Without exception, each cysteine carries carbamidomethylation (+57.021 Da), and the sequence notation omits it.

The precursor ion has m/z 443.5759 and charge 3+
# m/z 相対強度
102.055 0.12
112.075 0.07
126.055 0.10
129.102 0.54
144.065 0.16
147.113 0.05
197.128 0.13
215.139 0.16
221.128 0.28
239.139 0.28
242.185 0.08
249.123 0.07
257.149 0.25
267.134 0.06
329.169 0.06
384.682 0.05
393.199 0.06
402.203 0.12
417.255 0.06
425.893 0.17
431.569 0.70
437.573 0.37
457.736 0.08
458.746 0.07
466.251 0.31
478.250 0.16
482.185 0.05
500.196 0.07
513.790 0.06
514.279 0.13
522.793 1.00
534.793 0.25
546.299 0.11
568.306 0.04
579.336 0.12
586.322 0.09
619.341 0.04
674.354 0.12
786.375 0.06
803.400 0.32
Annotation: y_1 (147.113), y_3 (417.255), y_4 (546.299), y_5 (674.354), y_6 (803.400), y_6^2 (402.203), y_7^2 (466.251), y_8^2 (522.793), y_9^2 (579.336), y_1-18 (129.102), y_5-17^2 (329.169), y_6-17 (786.375), y_6-18^2 (393.199), y_7-17^2 (457.736), y_8-18^2 (513.790), y_8-17^2 (514.279), b_2-18 (267.134), a_1 (144.065), a_2 (257.149), parent-18^3 (437.573), internal LK (242.185), imm(E) (102.055)
Match: [Acetyl]-EILKEQENRK, 99%
Modified residues: acetylation on the N-terminus
Chemical formula: C56H97N17O20
Precursor mass error: -2.8 ppm
Source protein: Parkinson disease protein 7 (PARK7, Q99497)
Observed mass: 1327.706 Da

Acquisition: The origin of the sample is Homo sapiens. Digestion: trypsin. Fragmented by HCD.